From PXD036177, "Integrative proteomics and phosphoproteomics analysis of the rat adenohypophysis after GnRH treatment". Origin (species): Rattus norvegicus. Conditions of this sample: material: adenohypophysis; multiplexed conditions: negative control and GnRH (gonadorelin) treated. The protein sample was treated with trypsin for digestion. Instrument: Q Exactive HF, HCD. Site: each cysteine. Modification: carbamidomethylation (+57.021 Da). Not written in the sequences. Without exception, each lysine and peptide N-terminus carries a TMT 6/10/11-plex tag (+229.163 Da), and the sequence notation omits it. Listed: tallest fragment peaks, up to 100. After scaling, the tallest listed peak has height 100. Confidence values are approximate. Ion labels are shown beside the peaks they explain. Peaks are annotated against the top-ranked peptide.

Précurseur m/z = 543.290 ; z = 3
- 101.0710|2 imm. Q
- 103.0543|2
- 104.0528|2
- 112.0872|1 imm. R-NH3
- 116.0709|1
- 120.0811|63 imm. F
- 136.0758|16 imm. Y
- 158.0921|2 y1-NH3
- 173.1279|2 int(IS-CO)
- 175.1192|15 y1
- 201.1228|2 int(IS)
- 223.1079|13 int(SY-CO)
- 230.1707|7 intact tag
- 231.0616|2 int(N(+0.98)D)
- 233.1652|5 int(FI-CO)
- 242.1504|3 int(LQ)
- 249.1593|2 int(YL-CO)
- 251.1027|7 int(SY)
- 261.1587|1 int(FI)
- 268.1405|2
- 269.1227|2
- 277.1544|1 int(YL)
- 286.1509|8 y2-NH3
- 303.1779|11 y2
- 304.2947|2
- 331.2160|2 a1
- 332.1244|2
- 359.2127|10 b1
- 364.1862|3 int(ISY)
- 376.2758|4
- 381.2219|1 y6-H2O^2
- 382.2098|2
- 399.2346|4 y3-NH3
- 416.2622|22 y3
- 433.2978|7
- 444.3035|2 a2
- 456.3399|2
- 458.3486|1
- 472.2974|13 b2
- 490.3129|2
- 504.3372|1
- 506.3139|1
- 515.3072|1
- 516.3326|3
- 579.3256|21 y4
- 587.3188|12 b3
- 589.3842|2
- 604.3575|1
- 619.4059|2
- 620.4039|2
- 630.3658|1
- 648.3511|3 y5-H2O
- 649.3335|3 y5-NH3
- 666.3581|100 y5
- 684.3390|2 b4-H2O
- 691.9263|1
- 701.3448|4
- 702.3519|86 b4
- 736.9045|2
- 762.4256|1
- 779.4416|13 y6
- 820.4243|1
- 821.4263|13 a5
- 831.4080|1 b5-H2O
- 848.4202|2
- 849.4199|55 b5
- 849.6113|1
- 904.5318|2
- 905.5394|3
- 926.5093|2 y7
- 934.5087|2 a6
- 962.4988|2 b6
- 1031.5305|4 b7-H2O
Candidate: ELN(+0.98)DFISYLQR - firm, 99%
PTMs: deamidation on N3 | Chemical formula: C71[13C]4H115N16[15N]O23 | Cleavages seen: 10 of 10 | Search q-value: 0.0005 | Organism: Rattus norvegicus | Observed mass: 1626.848 Da